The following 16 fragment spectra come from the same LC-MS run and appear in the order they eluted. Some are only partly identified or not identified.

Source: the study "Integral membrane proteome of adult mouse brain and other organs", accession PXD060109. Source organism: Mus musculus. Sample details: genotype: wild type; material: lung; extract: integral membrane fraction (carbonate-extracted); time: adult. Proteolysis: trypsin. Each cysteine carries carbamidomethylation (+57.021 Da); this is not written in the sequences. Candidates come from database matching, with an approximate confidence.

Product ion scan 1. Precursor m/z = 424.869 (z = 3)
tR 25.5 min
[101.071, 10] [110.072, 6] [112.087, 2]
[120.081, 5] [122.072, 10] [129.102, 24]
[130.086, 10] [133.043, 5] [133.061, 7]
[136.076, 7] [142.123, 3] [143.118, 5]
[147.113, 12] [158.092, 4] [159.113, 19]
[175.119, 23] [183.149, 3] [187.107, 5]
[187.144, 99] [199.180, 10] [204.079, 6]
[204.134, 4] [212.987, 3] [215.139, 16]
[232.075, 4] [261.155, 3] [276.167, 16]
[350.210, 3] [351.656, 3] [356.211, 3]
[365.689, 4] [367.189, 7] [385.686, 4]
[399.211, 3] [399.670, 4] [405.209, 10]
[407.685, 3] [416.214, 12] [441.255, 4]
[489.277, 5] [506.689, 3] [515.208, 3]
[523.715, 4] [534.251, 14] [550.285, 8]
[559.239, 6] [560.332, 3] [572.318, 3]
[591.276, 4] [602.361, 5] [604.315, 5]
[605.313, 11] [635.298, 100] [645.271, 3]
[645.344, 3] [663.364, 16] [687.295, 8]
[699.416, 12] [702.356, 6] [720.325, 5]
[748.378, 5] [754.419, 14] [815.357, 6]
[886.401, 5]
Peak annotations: y1 +R 175.119; y3 +SH 399.211; y4 +C 559.239; y5 +Q 687.295; y6 +Q 815.357; y7 +A 886.401; y8²⁺ +C 523.715; y1-NH3 158.092; y6-NH3²⁺ 399.670; y8-NH3²⁺ 515.208; a2 199.180; imm(Q) 101.071; imm(H) 110.072; imm(R-NH3) 112.087; imm(C(cam)) 133.043
Likeliest peptide: IICAQQCSHR
P(correct): 0.90
Likely also present: TLTEETR/2 at m/z 425.22, with b2 215.139; y2 276.167; y3 405.209; y4 534.251; y5 635.298; y6 748.378

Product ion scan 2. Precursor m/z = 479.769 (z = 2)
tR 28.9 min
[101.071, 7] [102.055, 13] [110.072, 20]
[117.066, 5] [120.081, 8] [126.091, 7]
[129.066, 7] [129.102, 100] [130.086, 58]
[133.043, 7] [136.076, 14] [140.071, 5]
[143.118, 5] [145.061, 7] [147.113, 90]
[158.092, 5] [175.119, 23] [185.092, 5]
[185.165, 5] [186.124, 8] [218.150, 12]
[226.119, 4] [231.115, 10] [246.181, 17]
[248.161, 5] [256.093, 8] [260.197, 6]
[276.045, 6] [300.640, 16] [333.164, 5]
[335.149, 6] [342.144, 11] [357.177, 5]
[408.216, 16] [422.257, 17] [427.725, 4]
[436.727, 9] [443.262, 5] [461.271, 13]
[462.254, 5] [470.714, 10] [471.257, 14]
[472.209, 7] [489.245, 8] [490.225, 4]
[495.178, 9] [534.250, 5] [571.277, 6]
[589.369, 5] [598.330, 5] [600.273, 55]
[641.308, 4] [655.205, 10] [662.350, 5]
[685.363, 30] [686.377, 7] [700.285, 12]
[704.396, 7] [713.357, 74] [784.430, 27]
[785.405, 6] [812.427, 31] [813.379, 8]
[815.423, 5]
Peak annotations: y1 +K 147.113; y2 +V 246.181; y7²⁺ 422.257; b5 600.273; b5²⁺ 300.640; b6 +L 713.357; b7 +V 812.427; y1-H2O 129.102; y1-NH3 130.086; a6 685.363; a7 784.430; p-NH3²⁺ 471.257; imm(Q) 101.071; imm(E) 102.055
Likeliest peptide: DREAQLVK
P(correct): 0.98

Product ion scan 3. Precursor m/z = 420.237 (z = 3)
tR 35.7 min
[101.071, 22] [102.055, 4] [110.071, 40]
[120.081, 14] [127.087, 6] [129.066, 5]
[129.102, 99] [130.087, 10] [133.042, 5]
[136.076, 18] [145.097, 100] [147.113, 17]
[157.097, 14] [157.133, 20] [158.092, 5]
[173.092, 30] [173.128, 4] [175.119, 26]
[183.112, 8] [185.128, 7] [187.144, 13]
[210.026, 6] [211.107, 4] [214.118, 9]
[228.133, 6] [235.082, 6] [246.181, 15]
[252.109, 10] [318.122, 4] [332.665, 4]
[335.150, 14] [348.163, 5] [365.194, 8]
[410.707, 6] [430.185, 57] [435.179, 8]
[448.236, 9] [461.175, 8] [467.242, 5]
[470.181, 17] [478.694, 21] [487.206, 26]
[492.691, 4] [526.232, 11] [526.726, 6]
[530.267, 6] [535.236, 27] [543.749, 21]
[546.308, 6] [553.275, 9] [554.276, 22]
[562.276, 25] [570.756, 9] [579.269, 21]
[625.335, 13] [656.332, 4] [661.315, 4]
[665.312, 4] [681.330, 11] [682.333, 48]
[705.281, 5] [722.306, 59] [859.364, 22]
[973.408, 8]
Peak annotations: y1 +K 147.113; y2 +V 246.181; y6 661.315; y1-H2O 129.102; y1-NH3 130.087; imm(E) 102.055
Likeliest peptide: KLDIKNEGDVK
P(correct): 0.80
Likely also present: TALNHCNLCR/3 at m/z 420.20, with b2 173.092; y1 175.119; y2 335.150; y3 448.236; y4 562.276; y5 722.306; y6 859.364; y7 973.408

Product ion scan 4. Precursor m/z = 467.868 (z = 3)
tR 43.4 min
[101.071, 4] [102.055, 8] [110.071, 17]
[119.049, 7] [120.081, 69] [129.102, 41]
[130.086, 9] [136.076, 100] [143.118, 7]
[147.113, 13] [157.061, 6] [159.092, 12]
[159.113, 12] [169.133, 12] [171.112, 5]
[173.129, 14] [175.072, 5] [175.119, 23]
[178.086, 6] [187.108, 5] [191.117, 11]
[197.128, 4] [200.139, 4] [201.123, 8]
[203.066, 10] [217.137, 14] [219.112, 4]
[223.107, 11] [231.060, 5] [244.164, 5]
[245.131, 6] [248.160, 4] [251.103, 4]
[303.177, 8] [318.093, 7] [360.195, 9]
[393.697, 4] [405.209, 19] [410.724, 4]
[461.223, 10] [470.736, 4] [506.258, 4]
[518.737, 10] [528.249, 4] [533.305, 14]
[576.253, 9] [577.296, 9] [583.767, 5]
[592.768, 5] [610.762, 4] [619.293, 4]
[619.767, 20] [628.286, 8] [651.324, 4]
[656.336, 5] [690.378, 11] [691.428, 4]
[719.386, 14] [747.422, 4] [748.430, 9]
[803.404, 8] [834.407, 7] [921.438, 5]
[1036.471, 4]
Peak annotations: y1 +R 175.119; y3 +TE 405.209; y4 +K 533.305; y5 +W 719.386; y5²⁺ 360.195; y6 +D 834.407; y7 +S 921.438; y7²⁺ 461.223; y8 +D 1036.471; y8²⁺ 518.737; y9²⁺ +D 576.253; y10²⁺ +S 619.767; b2 +YS 251.103; y10-H2O²⁺ 610.762; a2 223.107; int(SDD) 318.093; imm(E) 102.055; imm(Y) 136.076; imm(W) 159.092
Likeliest peptide: YSDDSDWKTER
P(correct): 0.99

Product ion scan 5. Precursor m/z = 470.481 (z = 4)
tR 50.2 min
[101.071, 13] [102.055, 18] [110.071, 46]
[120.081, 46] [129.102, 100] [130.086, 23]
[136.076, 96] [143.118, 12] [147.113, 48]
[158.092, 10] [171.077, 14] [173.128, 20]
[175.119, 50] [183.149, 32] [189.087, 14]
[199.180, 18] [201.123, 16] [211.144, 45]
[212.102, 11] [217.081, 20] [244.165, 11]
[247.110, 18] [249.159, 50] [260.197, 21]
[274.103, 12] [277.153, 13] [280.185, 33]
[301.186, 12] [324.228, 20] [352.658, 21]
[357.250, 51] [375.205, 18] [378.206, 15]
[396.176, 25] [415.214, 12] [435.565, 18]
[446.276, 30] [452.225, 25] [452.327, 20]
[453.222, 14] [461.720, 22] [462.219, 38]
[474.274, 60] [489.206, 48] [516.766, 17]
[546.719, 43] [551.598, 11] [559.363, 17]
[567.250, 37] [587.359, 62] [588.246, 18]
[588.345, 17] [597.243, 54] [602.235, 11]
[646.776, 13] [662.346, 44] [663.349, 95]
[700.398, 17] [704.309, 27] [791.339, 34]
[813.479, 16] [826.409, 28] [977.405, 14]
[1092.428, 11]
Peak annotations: y1 +R 175.119; y3 +NY 452.225; y4 +D 567.250; y5 +H 704.309; y5²⁺ 352.658; y6 +S 791.339; y6²⁺ 396.176; y8 +GE 977.405; y8²⁺ 489.206; y9 +D 1092.428; y9²⁺ 546.719; y10²⁺ +T 597.243; y11²⁺ +V 646.776; b3 +KVM(ox) 375.205; b4 +V 474.274; b5 +I 587.359; y1-NH3 158.092; b2-NH3 211.144; a4 446.276; a5 559.363; int(VT-CO) 173.128; int(TD-CO) 189.087; int(VT) 201.123; int(TD) 217.081; int(VM(ox)) 247.110; int(TDG) 274.103; imm(E) 102.055; imm(H) 110.071; imm(Y) 136.076
Likeliest peptide: KVM(ox)VIVTDGESHDNYR
P(correct): 0.99

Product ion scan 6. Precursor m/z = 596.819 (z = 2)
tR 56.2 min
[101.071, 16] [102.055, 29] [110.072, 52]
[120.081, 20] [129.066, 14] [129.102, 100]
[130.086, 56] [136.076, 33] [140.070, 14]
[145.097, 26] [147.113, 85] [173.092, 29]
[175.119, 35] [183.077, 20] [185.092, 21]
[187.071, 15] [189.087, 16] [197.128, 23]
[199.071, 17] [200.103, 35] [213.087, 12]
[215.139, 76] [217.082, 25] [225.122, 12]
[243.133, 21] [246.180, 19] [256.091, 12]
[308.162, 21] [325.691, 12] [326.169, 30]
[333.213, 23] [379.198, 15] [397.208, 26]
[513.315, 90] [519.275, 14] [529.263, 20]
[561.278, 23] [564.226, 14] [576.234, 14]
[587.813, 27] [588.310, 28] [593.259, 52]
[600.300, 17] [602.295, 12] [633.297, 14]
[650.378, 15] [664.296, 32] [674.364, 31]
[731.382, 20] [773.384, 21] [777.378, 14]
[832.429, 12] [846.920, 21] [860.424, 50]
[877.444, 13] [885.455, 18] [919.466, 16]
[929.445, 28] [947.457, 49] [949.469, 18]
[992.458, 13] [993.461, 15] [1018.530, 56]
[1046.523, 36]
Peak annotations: y1 +K 147.113; y2 +V 246.180; y3 +S 333.213; y5 +GE 519.275; b4 561.278; b5 +L 674.364; b6 +G 731.382; b7 +E 860.424; b8 +S 947.457; b9 +V 1046.523; y1-H2O 129.102; y1-NH3 130.086; y9-H2O 1018.530; b8-H2O 929.445; a7 832.429; a8 919.466; p-H2O²⁺ 587.813; p-NH3²⁺ 588.310; imm(Q) 101.071; imm(E) 102.055; imm(F) 120.081
Likeliest peptide: REFQLGESVK
P(correct): 0.99

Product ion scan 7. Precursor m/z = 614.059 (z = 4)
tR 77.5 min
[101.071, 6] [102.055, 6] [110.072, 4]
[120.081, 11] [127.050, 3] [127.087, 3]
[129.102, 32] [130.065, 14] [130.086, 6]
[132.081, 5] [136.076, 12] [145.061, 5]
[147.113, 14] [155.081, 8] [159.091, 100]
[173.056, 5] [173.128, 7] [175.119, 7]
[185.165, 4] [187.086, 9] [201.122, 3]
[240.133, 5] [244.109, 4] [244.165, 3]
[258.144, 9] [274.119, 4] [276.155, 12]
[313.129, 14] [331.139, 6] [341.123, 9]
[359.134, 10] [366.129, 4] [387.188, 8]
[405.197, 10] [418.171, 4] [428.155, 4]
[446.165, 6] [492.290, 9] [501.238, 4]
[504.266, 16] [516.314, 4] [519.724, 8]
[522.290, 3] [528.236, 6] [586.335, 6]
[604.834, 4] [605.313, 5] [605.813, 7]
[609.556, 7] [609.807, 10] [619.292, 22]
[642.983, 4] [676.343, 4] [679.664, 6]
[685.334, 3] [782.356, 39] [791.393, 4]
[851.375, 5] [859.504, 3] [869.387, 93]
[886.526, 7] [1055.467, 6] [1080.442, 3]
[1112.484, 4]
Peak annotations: y1 +K 147.113; y4 +LQQ 516.314; y7 +SQK 859.504; y11²⁺ 676.343; y13²⁺ +TE 791.393; y17³⁺ 685.334; y1-H2O 129.102; y1-NH3 130.086; y2-NH3 258.144; a1 101.071; p-H2O⁴⁺ 609.556; p-NH3⁴⁺ 609.807; imm(E) 102.055; imm(F) 120.081
Likeliest peptide: QASLQSEKTEFESESQKLQQK
P(correct): 0.90

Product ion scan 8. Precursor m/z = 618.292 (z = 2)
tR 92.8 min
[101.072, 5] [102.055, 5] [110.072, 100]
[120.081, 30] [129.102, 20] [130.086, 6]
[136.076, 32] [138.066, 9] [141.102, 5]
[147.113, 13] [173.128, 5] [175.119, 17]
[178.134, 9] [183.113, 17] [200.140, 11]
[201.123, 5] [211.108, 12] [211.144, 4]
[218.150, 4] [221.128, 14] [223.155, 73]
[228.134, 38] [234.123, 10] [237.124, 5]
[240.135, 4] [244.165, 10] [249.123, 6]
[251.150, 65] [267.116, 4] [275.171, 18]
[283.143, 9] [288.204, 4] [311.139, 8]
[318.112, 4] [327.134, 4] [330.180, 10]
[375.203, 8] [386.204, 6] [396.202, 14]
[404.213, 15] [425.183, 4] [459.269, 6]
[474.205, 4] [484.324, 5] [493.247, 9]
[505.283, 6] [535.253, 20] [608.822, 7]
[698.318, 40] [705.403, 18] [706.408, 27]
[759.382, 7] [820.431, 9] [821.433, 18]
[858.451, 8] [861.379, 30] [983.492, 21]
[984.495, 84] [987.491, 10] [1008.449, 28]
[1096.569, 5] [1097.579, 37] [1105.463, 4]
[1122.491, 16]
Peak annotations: y1 +K 147.113; y2 +A 218.150; y3 +G 275.171; y4 +E 404.213; y5 +M 535.253; y6 +Y 698.318; y7 +Y 861.379; y8 +F 1008.449; y9 +N 1122.491; b2 +IN 228.134; b3 +F 375.203; y1-H2O 129.102; y1-NH3 130.086; y2-NH3 201.123; y4-H2O 386.204; y9-NH3 1105.463; b2-NH3 211.108; a2 200.140; int(MEG) 318.112; int(NFY) 425.183; int(FYY) 474.205; imm(E) 102.055; imm(F) 120.081; imm(Y) 136.076
Likeliest peptide: INFYYMEGAK
P(correct): 0.99
Likely also present: HLYDFVGNIR/2 at m/z 617.32, with y1 175.119; b2 251.150; y2 288.204; y4 459.269; y6 705.403; y7 820.431; y8 983.492

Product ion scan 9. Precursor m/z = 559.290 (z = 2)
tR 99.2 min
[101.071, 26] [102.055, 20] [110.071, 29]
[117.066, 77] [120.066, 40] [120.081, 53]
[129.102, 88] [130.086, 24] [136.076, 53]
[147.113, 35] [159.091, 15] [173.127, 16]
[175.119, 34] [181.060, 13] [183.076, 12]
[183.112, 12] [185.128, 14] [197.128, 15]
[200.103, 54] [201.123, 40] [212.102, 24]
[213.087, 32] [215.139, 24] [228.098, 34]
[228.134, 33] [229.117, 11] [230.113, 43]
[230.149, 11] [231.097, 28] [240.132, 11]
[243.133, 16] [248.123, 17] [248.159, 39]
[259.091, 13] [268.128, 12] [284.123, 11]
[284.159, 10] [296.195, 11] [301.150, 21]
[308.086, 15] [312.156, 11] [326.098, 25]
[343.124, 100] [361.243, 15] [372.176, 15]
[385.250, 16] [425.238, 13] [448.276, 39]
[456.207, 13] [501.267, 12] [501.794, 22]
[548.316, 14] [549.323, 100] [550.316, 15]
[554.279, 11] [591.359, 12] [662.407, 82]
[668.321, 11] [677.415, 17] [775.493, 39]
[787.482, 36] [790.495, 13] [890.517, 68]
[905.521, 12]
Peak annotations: y1 +T 120.066; y2 +Q 248.123; b3 +GGL 228.134; y1-H2O 102.055; y2-H2O 230.113; y2-NH3 231.097; y3-H2O 301.150; y5-H2O 501.267; b7-H2O 668.321; imm(Q) 101.071
Likeliest peptide: GGLEELSLAQT
P(correct): 0.90

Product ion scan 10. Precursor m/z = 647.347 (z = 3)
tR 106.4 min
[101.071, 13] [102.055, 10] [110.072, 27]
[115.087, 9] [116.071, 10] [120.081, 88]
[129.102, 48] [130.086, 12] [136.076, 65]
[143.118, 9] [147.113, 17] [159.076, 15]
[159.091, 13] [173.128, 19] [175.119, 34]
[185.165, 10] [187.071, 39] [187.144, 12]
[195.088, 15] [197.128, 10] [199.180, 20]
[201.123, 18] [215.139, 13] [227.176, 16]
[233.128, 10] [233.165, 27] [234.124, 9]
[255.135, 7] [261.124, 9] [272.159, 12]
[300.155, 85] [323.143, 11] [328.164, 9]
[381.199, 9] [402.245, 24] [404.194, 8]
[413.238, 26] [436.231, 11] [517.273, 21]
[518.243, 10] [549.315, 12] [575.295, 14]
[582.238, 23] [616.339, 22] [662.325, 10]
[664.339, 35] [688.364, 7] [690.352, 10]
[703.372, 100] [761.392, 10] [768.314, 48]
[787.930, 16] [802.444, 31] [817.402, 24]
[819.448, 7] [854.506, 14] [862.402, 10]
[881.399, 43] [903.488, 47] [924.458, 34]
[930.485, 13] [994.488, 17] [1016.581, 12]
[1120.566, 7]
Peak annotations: y1 +R 175.119; y3 +QV 402.245; y4 +D 517.273; y5 +V 616.339; y6 +S 703.372; y7 +V 802.444; y8 +T 903.488; y9 +L 1016.581; b2 +GH 195.088; b3 +Q 323.143; b4 +L 436.231; b5 +L 549.315; b6 +D 664.339; b7 +P 761.392; b7²⁺ 381.199; b8 +Y 924.458; y5-NH3²⁺ 300.155; b10-H2O 1120.566; int(TV-CO) 173.128; int(LT-CO) 187.144; int(LT-H2O) 197.128; int(LL-CO) 199.180; int(TV) 201.123; int(LT) 215.139; int(LL) 227.176; int(PY-CO) 233.128; int(PY) 261.124; imm(Q) 101.071; imm(H) 110.072; imm(Y) 136.076
Likeliest peptide: GHQLLDPYLTVSVDQVR
P(correct): 0.99

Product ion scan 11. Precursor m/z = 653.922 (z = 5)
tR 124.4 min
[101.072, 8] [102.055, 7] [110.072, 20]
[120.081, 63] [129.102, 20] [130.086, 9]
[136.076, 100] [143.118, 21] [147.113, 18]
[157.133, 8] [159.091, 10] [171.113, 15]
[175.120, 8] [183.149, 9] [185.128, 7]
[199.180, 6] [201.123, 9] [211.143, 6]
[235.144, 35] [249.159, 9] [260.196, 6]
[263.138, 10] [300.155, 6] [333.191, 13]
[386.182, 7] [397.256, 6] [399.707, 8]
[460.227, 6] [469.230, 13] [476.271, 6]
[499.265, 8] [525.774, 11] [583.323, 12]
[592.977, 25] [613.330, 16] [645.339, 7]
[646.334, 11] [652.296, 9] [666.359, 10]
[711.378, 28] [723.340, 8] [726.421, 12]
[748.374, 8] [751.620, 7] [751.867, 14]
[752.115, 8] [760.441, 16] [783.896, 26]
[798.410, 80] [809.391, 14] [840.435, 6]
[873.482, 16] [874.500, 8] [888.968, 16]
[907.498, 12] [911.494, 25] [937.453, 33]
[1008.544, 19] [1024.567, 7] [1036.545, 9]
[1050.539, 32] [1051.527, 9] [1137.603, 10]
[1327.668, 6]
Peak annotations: y1 +K 147.113; y2 +L 260.196; y4 +ES 476.271; y5 +H 613.330; y7 +FL 873.482; y8 +Y 1036.545; y11 +GSF 1327.668; b2 +VY 263.138; y1-H2O 129.102; y1-NH3 130.086; y14-NH3²⁺ 798.410; a2 235.144; int(LG-CO) 143.118; int(AL-CO) 157.133; int(LG) 171.113; int(AL) 185.128; int(SL) 201.123; imm(Q) 101.072; imm(E) 102.055; imm(H) 110.072; imm(F) 120.081; imm(Y) 136.076
Likeliest peptide: VYLDENYKSQEHFTALGSFYFLHESLK
P(correct): 0.90
Likely also present: TFHIFYQLLSGAGEHLK/3 at m/z 654.35, with b3 386.182; y3 397.256; b4 499.265; y5 583.323; b5 646.334; y7 711.378; y9 911.494; b7 937.453; b8 1050.539

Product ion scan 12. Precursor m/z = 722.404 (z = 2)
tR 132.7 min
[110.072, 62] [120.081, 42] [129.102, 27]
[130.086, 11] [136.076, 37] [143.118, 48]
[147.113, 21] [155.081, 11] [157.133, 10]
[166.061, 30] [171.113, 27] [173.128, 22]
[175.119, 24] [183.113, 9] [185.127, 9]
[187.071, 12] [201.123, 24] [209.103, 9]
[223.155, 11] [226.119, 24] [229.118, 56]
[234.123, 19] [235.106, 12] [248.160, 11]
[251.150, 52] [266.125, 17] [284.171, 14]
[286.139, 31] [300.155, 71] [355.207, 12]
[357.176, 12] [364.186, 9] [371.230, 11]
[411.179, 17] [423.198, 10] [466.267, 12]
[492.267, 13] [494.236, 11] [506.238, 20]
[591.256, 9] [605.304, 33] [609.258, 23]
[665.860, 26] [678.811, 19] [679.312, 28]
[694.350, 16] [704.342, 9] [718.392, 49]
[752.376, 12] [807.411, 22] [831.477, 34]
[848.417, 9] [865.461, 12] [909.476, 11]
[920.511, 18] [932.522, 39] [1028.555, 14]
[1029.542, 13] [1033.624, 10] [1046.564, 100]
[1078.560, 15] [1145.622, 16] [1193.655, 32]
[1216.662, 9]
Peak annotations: y1 +K 147.113; y2 +T 248.160; y4 +AF 466.267; y9 1033.624; y10 +C 1193.655; y11²⁺ +H 665.860; b2 +IH 251.150; b3 +C 411.179; b6 +LDI 752.376; b7 +L 865.461; y1-H2O 129.102; y1-NH3 130.086; a2 223.155; imm(H) 110.072; imm(F) 120.081
Likeliest peptide: IHCLDILLAFTK
P(correct): 0.99
Likely also present: LDAVNTLLVMAER/2 at m/z 722.89, with y1 175.119; b2 229.118; b3 300.155; y4 506.238; y5 605.304; y6 718.392; y7 831.477; y8 932.522; y9 1046.564; y11 1216.662

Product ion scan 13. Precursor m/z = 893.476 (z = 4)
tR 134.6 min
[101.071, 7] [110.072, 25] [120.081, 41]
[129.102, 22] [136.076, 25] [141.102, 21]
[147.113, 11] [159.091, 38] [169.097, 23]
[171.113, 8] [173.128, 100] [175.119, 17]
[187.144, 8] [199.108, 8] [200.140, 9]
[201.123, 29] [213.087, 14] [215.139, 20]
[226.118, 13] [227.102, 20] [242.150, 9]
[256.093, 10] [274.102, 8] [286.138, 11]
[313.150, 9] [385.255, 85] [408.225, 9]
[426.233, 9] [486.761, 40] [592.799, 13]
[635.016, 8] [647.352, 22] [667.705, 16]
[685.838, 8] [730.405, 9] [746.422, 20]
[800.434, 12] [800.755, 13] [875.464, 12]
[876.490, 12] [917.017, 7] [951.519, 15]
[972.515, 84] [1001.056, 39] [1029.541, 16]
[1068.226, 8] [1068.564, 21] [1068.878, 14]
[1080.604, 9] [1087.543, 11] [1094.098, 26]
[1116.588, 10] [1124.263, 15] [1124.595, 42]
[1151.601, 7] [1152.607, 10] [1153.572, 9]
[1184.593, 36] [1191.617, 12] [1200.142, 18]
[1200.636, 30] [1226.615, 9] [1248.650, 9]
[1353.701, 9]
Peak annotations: y1 +R 175.119; y3 +PL 385.255; y5 +FD 647.352; y6 +V 746.422; y7 +E 875.464; y8 +P 972.515; y8²⁺ 486.761; y9 +D 1087.543; y10 +P 1184.593; y10²⁺ 592.799; y11²⁺ +W 685.838; y20²⁺ 1191.617; y28³⁺ 1068.226; y30³⁺ +PA 1124.263; b2 +SL 201.123; b5 +PAG 426.233; b5-H2O 408.225; a2 173.128; int(PA-CO) 141.102; int(PA) 169.097; int(AV) 171.113; int(PE-CO) 199.108; int(PD) 213.087; int(PAG) 226.118; int(PE) 227.102; int(PAGS) 313.150; imm(H) 110.072; imm(F) 120.081; imm(Y) 136.076; imm(W) 159.091; y28³⁺ M+1 1068.564; y30³⁺ M+1 1124.595
Likeliest peptide: SLPAGSLISLHIYALHRNSAVWPDPEVFDPLR
P(correct): 0.90

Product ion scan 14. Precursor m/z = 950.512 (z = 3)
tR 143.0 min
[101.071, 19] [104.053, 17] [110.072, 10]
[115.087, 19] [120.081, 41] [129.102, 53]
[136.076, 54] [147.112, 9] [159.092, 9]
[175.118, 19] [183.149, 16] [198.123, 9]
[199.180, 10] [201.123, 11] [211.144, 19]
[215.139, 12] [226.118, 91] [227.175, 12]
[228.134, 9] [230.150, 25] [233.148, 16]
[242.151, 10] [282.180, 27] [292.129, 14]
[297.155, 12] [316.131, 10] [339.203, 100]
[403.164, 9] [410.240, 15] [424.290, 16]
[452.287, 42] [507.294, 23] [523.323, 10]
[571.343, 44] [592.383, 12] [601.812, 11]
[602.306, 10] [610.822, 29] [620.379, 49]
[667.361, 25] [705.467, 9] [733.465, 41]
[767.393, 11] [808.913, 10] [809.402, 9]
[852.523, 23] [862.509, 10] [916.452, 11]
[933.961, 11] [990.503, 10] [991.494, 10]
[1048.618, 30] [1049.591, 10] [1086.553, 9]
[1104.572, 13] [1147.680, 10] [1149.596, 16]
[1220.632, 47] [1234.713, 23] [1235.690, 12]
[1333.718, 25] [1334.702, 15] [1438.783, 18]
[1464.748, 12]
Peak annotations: y2 +IT 233.148; y5 +PQL 571.343; y8 +PLA 852.523; b2 +TK 230.150; b10 1149.596; b11 +A 1220.632; b11²⁺ 610.822; b12 +I 1333.718; b12²⁺ 667.361; b13 +M 1464.748; b20²⁺ 1104.572; y2-H2O 215.139; b11-H2O²⁺ 601.812; b11-NH3²⁺ 602.306; b14-H2O²⁺ 767.393; b17-H2O²⁺ 933.961; b18-H2O²⁺ 990.503; int(PLA) 282.180; int(APQ) 297.155; int(PQL) 339.203; int(LAPQ) 410.240; int(PQLI) 452.287; int(PLAPQ) 507.294; int(PLAPQL) 620.379; imm(Q) 101.071; imm(M) 104.053; imm(F) 120.081
Likeliest peptide: TKPNLM(ox)FSTLAIMSTMTLPLAPQLIT
P(correct): 0.90

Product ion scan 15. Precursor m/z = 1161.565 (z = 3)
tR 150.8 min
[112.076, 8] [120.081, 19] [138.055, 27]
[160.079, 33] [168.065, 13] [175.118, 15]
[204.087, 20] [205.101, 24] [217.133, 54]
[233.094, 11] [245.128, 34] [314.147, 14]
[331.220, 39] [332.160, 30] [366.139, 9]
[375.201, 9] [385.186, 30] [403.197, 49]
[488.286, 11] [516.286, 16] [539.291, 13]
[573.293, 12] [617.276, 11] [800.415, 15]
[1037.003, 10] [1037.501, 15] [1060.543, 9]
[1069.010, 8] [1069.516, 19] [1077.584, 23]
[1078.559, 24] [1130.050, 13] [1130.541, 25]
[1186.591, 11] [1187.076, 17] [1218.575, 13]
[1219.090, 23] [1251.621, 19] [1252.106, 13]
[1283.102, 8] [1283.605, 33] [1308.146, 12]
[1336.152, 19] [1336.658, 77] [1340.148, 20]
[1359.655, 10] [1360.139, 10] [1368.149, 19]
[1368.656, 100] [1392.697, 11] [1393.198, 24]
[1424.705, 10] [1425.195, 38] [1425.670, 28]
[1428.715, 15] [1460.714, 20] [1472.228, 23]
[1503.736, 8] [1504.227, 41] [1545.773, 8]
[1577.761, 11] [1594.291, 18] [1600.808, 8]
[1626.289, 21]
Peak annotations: y1 +R 175.118; y2 +R 331.220; y9 1077.584; y9²⁺ 539.291; y13²⁺ 800.415; y18²⁺ 1069.010; y20²⁺ +LW 1218.575; y21²⁺ +E 1283.102; y23²⁺ +GL 1368.149; y24²⁺ +I 1424.705; y26²⁺ +SA 1503.736; b2 +MT 233.094; y9-NH3 1060.543; y18-CH4SO²⁺ 1037.003; y20-CH4SO²⁺ 1186.591; y23-CH4SO²⁺ 1336.152; y23-NH3²⁺ 1359.655; y24-CH4SO²⁺ 1392.697; b6-H2O 617.276; a2 205.101; imm(F) 120.081; y18-CH4SO²⁺ M+1 1037.501; y18²⁺ M+1 1069.516; y24-CH4SO²⁺ M+1 1393.198
Likeliest peptide: MTPFSAIGLELWSM(ox)TSDIFFDNFIISGDRR
P(correct): 0.90

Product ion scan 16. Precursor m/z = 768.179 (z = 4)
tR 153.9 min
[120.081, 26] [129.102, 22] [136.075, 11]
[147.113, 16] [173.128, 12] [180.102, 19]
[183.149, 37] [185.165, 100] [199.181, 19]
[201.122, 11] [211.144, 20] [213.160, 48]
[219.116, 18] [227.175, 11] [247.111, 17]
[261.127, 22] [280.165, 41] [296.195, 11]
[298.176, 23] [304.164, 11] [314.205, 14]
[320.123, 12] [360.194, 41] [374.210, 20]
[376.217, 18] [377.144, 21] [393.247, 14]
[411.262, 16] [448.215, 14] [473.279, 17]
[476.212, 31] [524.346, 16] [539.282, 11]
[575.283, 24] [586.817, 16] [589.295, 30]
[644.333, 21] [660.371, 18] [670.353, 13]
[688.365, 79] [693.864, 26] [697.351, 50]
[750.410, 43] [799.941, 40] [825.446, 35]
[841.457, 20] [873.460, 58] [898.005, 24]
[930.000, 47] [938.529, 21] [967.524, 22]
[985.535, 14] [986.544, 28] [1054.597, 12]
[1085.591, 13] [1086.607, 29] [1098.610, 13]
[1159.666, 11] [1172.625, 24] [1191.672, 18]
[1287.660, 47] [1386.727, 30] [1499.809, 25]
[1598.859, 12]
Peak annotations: y1 +K 147.113; y3 +TQ 376.217; y4 +Y 539.282; y6 +GT 697.351; y7 +K 825.446; y8 +I 938.529; y9 +F 1085.591; y10 +S 1172.625; y10²⁺ 586.817; y11 +D 1287.660; y11²⁺ 644.333; y12 +V 1386.727; y12²⁺ 693.864; y13 +L 1499.809; y13²⁺ 750.410; y14 +V 1598.859; y14²⁺ 799.941; y15²⁺ +M(ox) 873.460; y16²⁺ +I 930.000; y17²⁺ +L 986.544; y19²⁺ +SI 1086.607; y21²⁺ +PI 1191.672; b2 +VI 213.160; b6 589.295; b7 +V 688.365; b10 +PIS 985.535; b11 +I 1098.610; y1-H2O 129.102; y3-NH3²⁺ 180.102; y15-CH4SO²⁺ 841.457; y16-CH4SO²⁺ 898.005; y19-CH4SO²⁺ 1054.597; y21-CH4SO²⁺ 1159.666; b7-H2O 670.353; b10-H2O 967.524; a2 185.165; a7 660.371; int(IS-CO) 173.128; int(PI-CO) 183.149; int(IL-CO) 199.181; int(IS) 201.122; int(PI) 211.144; int(M(ox)V-CO) 219.116; int(IL) 227.175; int(M(ox)V) 247.111; int(IM(ox)) 261.127; int(PIS-H2O) 280.165; int(ISI-H2O) 296.195; int(PIS) 298.176; int(FGV) 304.164; int(ISI) 314.205; int(GDF) 320.123; int(IM(ox)V) 360.194; int(LIM(ox)) 374.210; int(GDFG) 377.144; int(PISI) 411.262; int(LIM(ox)V) 473.279; int(PISIL) 524.346; imm(F) 120.081; imm(Y) 136.075
Likeliest peptide: VIGDFGVPISILIM(ox)VLVDSFIKGTYTQK
P(correct): 0.99